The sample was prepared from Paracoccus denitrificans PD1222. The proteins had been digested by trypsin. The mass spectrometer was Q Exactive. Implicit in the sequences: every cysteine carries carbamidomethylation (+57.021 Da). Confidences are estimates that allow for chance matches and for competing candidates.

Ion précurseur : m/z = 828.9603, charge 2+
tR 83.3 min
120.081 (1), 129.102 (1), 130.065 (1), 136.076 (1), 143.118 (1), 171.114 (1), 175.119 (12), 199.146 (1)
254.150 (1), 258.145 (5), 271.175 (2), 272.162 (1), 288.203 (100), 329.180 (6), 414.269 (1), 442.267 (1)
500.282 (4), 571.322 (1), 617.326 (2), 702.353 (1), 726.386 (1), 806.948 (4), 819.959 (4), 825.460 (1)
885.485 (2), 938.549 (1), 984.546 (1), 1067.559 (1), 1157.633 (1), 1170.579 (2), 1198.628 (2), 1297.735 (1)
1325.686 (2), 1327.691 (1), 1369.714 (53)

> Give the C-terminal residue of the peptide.
Arginine (R).

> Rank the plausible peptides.
TGVALMEIVSRPDIR, probability 0.99

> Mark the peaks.
int. VA-CO 143.118
int. VA 171.114
y(1) 175.119
b(3) 258.145
y(2)-NH3 271.175
y(2) 288.203
b(4) 329.180
a(5) 414.269
b(5) 442.267
y(4) 500.282
b(7) 702.353
y(6)-NH3 726.386
precursor-H2O++ 819.959
y(7)-NH3 825.460
y(8)-NH3 938.549
b(11) 1157.633
y(10)-NH3 1198.628
b(13) 1369.714